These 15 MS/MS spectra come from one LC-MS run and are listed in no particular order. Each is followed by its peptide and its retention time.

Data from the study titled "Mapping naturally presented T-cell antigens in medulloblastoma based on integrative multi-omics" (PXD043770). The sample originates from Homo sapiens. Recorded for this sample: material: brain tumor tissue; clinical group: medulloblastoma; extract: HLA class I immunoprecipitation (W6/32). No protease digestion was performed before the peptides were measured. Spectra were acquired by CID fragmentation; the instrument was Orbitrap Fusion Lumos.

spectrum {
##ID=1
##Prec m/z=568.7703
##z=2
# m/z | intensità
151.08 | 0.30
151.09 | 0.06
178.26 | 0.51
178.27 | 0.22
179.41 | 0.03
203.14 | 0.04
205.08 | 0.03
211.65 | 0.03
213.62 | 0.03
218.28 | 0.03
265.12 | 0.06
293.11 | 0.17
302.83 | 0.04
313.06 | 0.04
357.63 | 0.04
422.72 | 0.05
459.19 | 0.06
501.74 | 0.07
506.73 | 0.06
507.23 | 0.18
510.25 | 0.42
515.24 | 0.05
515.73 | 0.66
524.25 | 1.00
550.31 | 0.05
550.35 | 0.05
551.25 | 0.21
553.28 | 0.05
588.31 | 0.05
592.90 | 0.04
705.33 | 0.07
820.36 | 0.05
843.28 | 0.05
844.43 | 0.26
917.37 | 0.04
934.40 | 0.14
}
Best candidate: YEQQRDNLA
Confidence in the match: near certain, 99%
Interpreted peaks: 203.14 [y2] | 588.31 [y5] | 844.43 [y7] | 422.72 [y7 2+] | 293.11 [b2] | 705.33 [b5] | 820.36 [b6] | 934.40 [b7] | 524.25 [b8 2+] | 917.37 [b7-NH3] | 459.19 [b7-NH3 2+] | 515.24 [b8-H2O 2+] | 515.73 [b8-NH3 2+] | 265.12 [a2]
Elution time: 25.4 minutes

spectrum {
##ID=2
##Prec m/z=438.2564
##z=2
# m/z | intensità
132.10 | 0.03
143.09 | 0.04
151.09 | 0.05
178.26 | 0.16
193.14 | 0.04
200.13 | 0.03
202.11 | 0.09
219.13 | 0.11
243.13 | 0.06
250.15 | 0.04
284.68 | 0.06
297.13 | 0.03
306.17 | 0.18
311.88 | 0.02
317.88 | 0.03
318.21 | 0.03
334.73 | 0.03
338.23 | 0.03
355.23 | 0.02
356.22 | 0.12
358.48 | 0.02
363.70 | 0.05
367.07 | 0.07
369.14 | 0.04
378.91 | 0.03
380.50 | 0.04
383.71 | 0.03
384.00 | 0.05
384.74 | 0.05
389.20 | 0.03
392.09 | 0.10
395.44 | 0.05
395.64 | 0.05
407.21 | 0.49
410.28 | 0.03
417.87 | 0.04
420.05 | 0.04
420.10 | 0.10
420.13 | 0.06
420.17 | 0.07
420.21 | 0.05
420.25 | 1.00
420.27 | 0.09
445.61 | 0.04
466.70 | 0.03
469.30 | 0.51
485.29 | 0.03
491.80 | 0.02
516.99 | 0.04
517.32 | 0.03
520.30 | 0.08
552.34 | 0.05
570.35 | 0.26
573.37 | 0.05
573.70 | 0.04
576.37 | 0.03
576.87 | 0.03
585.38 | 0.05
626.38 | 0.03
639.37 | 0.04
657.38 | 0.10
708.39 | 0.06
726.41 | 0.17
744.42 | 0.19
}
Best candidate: IEIITSSI
Confidence in the match: near certain, 99%
Interpreted peaks: 132.10 [y1] | 219.13 [y2] | 306.17 [y3] | 407.21 [y4] | 520.30 [y5] | 243.13 [b2] | 356.22 [b3] | 469.30 [b4] | 570.35 [b5] | 657.38 [b6] | 744.42 [b7] | 389.20 [y4-H2O] | 552.34 [b5-H2O] | 639.37 [b6-H2O] | 726.41 [b7-H2O]
Elution time: 69.0 minutes

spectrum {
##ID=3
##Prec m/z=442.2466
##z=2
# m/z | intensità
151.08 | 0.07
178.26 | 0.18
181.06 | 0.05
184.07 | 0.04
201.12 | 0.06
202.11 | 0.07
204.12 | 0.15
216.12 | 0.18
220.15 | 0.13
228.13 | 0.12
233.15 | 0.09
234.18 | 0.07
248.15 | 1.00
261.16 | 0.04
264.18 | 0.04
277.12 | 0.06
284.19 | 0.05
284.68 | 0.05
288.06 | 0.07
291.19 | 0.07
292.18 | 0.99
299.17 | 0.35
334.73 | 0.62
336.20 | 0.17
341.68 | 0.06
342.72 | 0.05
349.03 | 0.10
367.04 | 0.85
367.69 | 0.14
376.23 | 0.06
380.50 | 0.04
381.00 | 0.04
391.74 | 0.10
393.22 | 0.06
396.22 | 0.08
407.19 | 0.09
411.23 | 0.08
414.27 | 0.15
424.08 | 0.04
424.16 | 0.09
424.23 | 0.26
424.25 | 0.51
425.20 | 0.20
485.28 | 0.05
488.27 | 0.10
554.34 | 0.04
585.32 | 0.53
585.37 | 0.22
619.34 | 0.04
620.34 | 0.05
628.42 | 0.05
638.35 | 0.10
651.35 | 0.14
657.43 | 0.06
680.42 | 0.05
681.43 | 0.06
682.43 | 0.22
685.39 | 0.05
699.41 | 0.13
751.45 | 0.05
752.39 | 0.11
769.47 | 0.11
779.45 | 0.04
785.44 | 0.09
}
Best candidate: VQAPPGTTI
Confidence in the match: near certain, 99%
Interpreted peaks: 233.15 [y2] | 488.27 [y5] | 585.32 [y6] | 228.13 [b2] | 299.17 [b3] | 396.22 [b4] | 651.35 [b7] | 752.39 [b8] | 638.35 [y7-H2O]
Elution time: 46.7 minutes

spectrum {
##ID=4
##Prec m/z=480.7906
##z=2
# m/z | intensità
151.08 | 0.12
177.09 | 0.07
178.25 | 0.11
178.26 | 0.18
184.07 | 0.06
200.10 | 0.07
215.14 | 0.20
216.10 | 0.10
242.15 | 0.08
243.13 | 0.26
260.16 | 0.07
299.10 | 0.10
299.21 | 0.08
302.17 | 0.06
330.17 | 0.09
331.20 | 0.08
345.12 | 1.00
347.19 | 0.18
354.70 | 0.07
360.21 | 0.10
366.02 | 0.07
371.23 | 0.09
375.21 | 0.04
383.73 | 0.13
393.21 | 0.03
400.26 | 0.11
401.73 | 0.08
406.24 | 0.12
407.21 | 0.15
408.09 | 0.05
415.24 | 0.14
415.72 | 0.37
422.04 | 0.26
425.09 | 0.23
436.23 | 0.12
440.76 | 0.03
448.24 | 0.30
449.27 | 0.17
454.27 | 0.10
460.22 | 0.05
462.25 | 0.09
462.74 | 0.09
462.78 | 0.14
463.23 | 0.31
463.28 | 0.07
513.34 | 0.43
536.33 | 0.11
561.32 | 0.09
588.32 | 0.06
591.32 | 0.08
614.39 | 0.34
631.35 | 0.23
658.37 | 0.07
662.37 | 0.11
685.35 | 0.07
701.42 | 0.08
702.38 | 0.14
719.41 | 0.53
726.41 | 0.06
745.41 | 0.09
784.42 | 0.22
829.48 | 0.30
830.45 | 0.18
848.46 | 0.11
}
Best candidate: KVATLTSQL
Confidence in the match: near certain, 99%
Interpreted peaks: 260.16 [y2] | 347.19 [y3] | 448.24 [y4] | 561.32 [y5] | 662.37 [y6] | 299.21 [b3] | 400.26 [b4] | 513.34 [b5] | 614.39 [b6] | 701.42 [b7] | 829.48 [b8] | 415.24 [b8 2+] | 242.15 [y2-H2O] | 243.13 [y2-NH3] | 330.17 [y3-NH3] | 406.24 [b8-H2O 2+] | 302.17 [internal LTS]
Another precursor seems to contribute: IEKIM[Oxidation]AQI/2 at m/z 481.27, with 331.20 [y3] | 371.23 [b3] | 591.32 [y5] | 631.35 [b5] | 702.38 [b6] | 719.41 [y6] | 848.46 [y7]
Elution time: 43.7 minutes

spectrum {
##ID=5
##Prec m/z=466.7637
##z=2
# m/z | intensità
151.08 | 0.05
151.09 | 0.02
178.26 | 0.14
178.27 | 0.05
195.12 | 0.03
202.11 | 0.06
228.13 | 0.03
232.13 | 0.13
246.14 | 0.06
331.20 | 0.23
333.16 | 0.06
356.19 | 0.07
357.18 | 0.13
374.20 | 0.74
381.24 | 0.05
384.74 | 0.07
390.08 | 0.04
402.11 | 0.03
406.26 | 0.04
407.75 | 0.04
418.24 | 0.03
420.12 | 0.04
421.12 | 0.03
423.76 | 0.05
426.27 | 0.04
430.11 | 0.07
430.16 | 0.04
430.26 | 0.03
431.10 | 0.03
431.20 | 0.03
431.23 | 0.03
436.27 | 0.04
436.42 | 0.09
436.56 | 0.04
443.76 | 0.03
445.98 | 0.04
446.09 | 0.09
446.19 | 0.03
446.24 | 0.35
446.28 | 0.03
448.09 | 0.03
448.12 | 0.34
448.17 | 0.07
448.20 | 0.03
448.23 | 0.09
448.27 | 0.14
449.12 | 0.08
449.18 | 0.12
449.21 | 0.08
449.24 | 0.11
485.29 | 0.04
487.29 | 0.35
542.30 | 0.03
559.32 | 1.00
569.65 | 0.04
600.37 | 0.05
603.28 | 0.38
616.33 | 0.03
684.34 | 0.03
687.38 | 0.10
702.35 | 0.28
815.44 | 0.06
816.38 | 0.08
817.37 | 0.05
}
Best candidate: GQFLIQQV
Confidence in the match: very likely, 90%
Alternative assignments: GQFILQNL, long shot, 10%
Another sequence also explains some of the peaks.
Interpreted peaks for the first candidate: 246.14 [y2] | 374.20 [y3] | 487.29 [y4] | 600.37 [y5] | 333.16 [b3] | 446.24 [b4] | 559.32 [b5] | 687.38 [b6] | 815.44 [b7] | 228.13 [y2-H2O] | 356.19 [y3-H2O] | 357.18 [y3-NH3] | 542.30 [b5-NH3] | 418.24 [a4]
Another precursor seems to contribute: GM[Oxidation]LDGLVNV/2 at m/z 467.24, with 232.13 [y2] | 331.20 [y3] | 603.28 [b6] | 616.33 [y6] | 702.35 [b7]
Elution time: 67.8 minutes

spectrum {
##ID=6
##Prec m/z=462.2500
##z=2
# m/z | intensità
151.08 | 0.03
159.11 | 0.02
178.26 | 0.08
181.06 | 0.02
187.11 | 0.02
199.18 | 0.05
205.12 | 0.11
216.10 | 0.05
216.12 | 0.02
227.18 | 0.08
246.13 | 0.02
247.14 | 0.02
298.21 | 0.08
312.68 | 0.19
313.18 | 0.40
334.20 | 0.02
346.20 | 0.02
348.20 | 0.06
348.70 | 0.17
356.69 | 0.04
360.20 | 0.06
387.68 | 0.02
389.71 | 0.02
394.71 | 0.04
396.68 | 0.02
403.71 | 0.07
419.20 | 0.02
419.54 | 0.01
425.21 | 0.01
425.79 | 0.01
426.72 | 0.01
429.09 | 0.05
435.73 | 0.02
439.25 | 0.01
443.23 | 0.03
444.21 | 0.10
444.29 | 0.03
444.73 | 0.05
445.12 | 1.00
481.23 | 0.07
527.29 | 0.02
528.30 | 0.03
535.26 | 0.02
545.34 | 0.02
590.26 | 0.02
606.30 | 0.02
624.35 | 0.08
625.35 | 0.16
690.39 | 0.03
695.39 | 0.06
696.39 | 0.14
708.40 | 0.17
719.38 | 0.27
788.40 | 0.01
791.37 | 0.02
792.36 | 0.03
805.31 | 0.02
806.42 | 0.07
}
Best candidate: SQYRALSV
Confidence in the match: near certain, 99%
Interpreted peaks: 205.12 [y2] | 545.34 [y5] | 708.40 [y6] | 216.10 [b2] | 535.26 [b4] | 606.30 [b5] | 719.38 [b6] | 360.20 [b6 2+] | 806.42 [b7] | 403.71 [b7 2+] | 187.11 [y2-H2O] | 690.39 [y6-H2O] | 788.40 [b7-H2O] | 394.71 [b7-H2O 2+]
Another precursor seems to contribute: LLAPPSRPA/2 at m/z 461.28, with 227.18 [b2] | 298.21 [b3] | 527.29 [y5] | 624.35 [y6] | 695.39 [y7]
Elution time: 39.9 minutes

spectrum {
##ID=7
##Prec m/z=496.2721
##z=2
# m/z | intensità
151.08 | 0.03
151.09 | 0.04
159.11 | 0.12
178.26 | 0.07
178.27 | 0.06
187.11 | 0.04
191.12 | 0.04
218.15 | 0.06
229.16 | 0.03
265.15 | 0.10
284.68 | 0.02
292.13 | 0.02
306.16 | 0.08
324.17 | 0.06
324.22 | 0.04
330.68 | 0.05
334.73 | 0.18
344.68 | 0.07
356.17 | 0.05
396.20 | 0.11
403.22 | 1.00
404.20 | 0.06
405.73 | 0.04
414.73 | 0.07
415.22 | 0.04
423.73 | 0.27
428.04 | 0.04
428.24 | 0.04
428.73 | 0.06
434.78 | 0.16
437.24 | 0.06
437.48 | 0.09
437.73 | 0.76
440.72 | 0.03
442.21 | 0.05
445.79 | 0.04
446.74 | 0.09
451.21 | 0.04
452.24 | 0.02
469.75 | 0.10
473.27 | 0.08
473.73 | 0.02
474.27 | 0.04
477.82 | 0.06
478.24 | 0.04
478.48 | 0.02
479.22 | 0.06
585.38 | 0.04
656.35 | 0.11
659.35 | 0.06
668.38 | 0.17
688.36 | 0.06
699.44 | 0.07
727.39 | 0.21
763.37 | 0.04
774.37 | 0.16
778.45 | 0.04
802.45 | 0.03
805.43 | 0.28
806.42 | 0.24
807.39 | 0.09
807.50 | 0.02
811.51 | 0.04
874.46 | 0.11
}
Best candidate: SVHKGFAFV
Confidence in the match: near certain, 99%
Interpreted peaks: 265.15 [y2] | 668.38 [y6] | 805.43 [y7] | 403.22 [y7 2+] | 187.11 [b2] | 324.17 [b3] | 656.35 [b6] | 727.39 [b7] | 874.46 [b8] | 437.73 [b8 2+] | 306.16 [b3-H2O] | 428.73 [b8-H2O 2+] | 159.11 [a2]
Elution time: 43.5 minutes

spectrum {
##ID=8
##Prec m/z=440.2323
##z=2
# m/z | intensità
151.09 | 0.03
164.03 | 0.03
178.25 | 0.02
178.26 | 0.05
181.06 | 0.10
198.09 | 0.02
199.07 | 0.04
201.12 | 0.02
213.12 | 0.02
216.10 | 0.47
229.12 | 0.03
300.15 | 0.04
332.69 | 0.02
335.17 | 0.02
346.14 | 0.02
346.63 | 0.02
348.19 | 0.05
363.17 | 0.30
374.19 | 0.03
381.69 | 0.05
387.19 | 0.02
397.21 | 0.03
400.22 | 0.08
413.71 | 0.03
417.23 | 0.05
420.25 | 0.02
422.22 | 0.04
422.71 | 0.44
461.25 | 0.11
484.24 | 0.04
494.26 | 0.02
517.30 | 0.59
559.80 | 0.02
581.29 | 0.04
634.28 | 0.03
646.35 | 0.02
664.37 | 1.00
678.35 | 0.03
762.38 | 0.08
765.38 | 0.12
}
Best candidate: SQFPSSKV
Confidence in the match: near certain, 99%
Interpreted peaks: 420.25 [y4] | 517.30 [y5] | 664.37 [y6] | 332.69 [y6 2+] | 216.10 [b2] | 363.17 [b3] | 634.28 [b6] | 762.38 [b7] | 381.69 [b7 2+] | 646.35 [y6-H2O] | 198.09 [b2-H2O] | 199.07 [b2-NH3] | 346.14 [b3-NH3] | 335.17 [a3] | 400.22 [internal PSSK]
Another precursor seems to contribute: VEAPPPSSP/2 at m/z 440.72, with 229.12 [b2] | 300.15 [b3] | 387.19 [y4] | 397.21 [b4] | 484.24 [y5] | 494.26 [b5] | 581.29 [y6] | 678.35 [b7] | 765.38 [b8]
Elution time: 33.0 minutes

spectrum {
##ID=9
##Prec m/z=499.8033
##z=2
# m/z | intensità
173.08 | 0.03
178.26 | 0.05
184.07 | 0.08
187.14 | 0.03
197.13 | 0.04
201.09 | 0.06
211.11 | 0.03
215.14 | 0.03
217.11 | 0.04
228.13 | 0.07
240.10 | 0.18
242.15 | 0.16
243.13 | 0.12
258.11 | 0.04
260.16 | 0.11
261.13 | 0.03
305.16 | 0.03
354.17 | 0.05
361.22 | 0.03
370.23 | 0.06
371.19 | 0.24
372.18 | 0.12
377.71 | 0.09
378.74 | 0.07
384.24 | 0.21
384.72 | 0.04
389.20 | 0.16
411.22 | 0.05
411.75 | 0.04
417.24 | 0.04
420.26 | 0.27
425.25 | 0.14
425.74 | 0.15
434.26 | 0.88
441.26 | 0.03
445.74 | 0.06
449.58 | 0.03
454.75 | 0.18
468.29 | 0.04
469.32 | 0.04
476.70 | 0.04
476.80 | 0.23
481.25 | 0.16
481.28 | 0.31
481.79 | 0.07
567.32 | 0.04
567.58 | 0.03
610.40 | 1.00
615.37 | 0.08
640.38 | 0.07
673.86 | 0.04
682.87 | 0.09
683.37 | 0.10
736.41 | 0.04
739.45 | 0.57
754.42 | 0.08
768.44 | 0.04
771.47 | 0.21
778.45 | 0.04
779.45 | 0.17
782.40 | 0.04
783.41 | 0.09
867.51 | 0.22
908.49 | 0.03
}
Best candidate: VQRLIEQI
Confidence in the match: near certain, 99%
Interpreted peaks: 260.16 [y2] | 389.20 [y3] | 615.37 [y5] | 771.47 [y6] | 228.13 [b2] | 384.24 [b3] | 610.40 [b5] | 739.45 [b6] | 370.23 [b6 2+] | 867.51 [b7] | 434.26 [b7 2+] | 242.15 [y2-H2O] | 243.13 [y2-NH3] | 371.19 [y3-H2O] | 372.18 [y3-NH3] | 441.26 [y7-H2O 2+] | 211.11 [b2-NH3] | 361.22 [b6-H2O 2+] | 425.25 [b7-H2O 2+] | 425.74 [b7-NH3 2+] | 240.10 [internal EQ-H2O] | 258.11 [internal EQ]
Elution time: 50.1 minutes

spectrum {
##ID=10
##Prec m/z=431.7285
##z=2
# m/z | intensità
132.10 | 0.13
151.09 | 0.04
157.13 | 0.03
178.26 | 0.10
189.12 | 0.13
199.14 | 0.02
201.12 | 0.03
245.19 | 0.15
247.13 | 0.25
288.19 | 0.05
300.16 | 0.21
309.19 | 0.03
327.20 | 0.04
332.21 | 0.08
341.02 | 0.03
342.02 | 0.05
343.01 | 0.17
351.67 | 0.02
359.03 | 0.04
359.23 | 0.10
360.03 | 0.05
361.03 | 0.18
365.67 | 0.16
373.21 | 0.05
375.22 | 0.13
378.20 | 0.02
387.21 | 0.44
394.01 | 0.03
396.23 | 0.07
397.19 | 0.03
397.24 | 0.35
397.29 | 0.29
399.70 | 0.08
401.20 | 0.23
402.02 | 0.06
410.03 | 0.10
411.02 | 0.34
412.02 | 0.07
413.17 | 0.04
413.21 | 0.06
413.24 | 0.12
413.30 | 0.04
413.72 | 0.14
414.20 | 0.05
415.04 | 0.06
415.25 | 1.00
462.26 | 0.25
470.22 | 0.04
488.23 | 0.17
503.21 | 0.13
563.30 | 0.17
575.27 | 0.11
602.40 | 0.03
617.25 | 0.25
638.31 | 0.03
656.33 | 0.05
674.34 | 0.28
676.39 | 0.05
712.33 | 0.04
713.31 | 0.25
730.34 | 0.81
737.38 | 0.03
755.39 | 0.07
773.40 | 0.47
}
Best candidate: GEITSSVVA
Confidence in the match: near certain, 99%
Interpreted peaks: 189.12 [y2] | 288.19 [y3] | 375.22 [y4] | 462.26 [y5] | 563.30 [y6] | 676.39 [y7] | 300.16 [b3] | 401.20 [b4] | 488.23 [b5] | 575.27 [b6] | 674.34 [b7] | 773.40 [b8] | 470.22 [b5-H2O] | 656.33 [b7-H2O] | 755.39 [b8-H2O] | 373.21 [a4]
Elution time: 44.5 minutes

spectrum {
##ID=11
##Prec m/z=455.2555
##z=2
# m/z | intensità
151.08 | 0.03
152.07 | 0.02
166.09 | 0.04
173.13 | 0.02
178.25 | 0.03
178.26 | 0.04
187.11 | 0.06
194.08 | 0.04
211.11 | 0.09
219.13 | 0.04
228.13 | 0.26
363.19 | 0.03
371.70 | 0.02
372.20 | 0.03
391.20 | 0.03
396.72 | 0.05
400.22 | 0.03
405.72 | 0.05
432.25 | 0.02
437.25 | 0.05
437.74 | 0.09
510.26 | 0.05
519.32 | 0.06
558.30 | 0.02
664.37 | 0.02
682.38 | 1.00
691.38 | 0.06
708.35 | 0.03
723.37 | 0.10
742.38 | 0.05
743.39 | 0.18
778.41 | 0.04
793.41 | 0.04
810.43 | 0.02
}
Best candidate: VQYKATSL
Confidence in the match: near certain, 99%
Interpreted peaks: 219.13 [y2] | 519.32 [y5] | 682.38 [y6] | 810.43 [y7] | 405.72 [y7 2+] | 228.13 [b2] | 391.20 [b3] | 691.38 [b6] | 778.41 [b7] | 664.37 [y6-H2O] | 793.41 [y7-NH3] | 396.72 [y7-H2O 2+] | 211.11 [b2-NH3]
Elution time: 36.0 minutes

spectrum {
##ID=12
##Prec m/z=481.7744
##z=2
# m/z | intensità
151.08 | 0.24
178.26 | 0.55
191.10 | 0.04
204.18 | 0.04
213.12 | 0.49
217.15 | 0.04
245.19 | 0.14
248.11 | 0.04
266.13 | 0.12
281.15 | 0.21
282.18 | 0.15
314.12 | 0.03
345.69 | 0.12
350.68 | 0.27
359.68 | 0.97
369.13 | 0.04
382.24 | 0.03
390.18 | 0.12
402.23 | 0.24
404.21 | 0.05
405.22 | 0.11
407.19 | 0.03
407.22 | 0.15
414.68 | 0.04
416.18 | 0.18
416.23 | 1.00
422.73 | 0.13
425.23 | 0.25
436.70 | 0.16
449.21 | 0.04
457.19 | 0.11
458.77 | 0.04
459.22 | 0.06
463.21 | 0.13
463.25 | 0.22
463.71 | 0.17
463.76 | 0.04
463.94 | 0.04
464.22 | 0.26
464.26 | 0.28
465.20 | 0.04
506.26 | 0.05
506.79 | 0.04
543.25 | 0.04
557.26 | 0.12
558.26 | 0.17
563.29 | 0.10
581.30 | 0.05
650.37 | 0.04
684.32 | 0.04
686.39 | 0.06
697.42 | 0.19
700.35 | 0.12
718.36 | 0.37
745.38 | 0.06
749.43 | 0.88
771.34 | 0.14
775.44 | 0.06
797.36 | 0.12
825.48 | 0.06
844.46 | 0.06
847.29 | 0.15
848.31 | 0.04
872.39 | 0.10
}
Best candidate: HQTITHLL
Confidence in the match: near certain, 99%
Interpreted peaks: 245.19 [y2] | 382.24 [y3] | 697.42 [y6] | 825.48 [y7] | 266.13 [b2] | 581.30 [b5] | 718.36 [b6] | 359.68 [b6 2+] | 416.23 [b7 2+] | 248.11 [b2-H2O] | 563.29 [b5-H2O] | 700.35 [b6-H2O] | 350.68 [b6-H2O 2+] | 407.22 [b7-H2O 2+]
Elution time: 39.5 minutes

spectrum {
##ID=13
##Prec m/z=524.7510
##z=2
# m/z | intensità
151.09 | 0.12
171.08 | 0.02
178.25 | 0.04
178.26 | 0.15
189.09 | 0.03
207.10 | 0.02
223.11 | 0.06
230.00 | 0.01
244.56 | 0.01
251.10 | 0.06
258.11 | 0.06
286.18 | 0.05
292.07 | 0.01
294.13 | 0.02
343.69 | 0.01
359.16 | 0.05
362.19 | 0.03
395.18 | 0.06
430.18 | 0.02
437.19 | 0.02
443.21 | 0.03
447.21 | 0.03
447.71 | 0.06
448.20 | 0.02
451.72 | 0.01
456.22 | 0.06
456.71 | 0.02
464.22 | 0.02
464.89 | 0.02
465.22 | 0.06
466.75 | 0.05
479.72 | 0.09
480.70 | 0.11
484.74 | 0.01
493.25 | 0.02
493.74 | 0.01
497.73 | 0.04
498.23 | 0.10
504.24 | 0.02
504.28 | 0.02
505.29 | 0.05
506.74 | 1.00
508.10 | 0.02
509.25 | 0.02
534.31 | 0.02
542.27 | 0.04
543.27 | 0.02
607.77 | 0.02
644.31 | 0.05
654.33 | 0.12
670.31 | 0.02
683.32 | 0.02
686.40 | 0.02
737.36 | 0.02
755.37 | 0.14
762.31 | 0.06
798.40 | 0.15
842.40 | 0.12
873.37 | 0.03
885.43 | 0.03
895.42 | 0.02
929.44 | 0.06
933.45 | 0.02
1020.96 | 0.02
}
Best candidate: YSKQFTSST
Confidence in the match: near certain, 99%
Interpreted peaks: 207.10 [y2] | 294.13 [y3] | 395.18 [y4] | 670.31 [y6] | 798.40 [y7] | 885.43 [y8] | 443.21 [y8 2+] | 251.10 [b2] | 654.33 [b5] | 755.37 [b6] | 842.40 [b7] | 929.44 [b8] | 465.22 [b8 2+] | 189.09 [y2-H2O] | 737.36 [b6-H2O] | 456.22 [b8-H2O 2+] | 456.71 [b8-NH3 2+] | 223.11 [a2]
Elution time: 25.9 minutes

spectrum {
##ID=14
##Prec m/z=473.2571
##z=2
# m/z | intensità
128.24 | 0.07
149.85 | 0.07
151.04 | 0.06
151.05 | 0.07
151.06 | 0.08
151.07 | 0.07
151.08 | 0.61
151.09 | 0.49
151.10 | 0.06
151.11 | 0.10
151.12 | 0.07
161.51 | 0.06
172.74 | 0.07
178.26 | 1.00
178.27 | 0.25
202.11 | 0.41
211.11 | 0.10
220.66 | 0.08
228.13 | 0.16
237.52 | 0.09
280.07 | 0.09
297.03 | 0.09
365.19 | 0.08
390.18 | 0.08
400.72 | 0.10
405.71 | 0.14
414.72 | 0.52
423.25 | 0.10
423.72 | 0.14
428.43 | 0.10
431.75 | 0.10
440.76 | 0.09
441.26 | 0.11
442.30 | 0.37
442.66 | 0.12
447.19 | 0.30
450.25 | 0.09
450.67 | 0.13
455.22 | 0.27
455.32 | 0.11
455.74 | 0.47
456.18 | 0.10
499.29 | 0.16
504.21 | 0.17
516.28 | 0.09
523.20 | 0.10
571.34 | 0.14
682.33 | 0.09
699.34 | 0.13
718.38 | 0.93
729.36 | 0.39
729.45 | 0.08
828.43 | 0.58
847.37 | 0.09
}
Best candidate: VQM[Oxidation]EPKVV
Confidence in the match: near certain, 99%
Interpreted peaks: 442.30 [y4] | 571.34 [y5] | 718.38 [y6] | 423.72 [y7 2+] | 228.13 [b2] | 504.21 [b4] | 729.36 [b6] | 365.19 [b6 2+] | 828.43 [b7] | 414.72 [b7 2+] | 211.11 [b2-NH3] | 405.71 [b7-H2O 2+] | 441.26 [parent-CH4SO 2+]
Elution time: 30.7 minutes

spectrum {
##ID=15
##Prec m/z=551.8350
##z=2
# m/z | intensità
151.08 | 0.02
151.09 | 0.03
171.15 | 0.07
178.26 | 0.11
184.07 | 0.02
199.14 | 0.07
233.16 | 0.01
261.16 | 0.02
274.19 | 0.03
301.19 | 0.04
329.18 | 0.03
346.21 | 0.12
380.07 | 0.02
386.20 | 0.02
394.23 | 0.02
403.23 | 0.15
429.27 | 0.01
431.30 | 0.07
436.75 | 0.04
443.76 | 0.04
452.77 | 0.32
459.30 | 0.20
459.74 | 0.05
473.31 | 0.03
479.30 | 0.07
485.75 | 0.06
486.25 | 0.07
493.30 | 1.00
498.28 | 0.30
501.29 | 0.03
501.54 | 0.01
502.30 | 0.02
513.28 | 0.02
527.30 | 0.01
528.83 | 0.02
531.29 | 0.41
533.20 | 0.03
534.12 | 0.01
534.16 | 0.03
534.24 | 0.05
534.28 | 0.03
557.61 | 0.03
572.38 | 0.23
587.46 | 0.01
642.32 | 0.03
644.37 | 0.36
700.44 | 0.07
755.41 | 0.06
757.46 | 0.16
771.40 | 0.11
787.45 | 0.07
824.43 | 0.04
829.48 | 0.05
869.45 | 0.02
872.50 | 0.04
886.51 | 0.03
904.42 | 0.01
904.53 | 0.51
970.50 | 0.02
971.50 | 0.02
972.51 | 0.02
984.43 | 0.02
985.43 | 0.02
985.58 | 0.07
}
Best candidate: VVFLIQERV
Confidence in the match: near certain, 99%
Interpreted peaks: 274.19 [y2] | 403.23 [y3] | 531.29 [y4] | 644.37 [y5] | 757.46 [y6] | 904.53 [y7] | 452.77 [y7 2+] | 502.30 [y8 2+] | 199.14 [b2] | 346.21 [b3] | 459.30 [b4] | 572.38 [b5] | 700.44 [b6] | 829.48 [b7] | 985.58 [b8] | 493.30 [b8 2+] | 386.20 [y3-NH3] | 513.28 [y4-H2O] | 886.51 [y7-H2O] | 443.76 [y7-H2O 2+] | 171.15 [a2] | 431.30 [a4] | 233.16 [internal FL-CO] | 261.16 [internal FL] | 473.31 [internal VFLI] | 527.30 [internal IQER]
Elution time: 66.9 minutes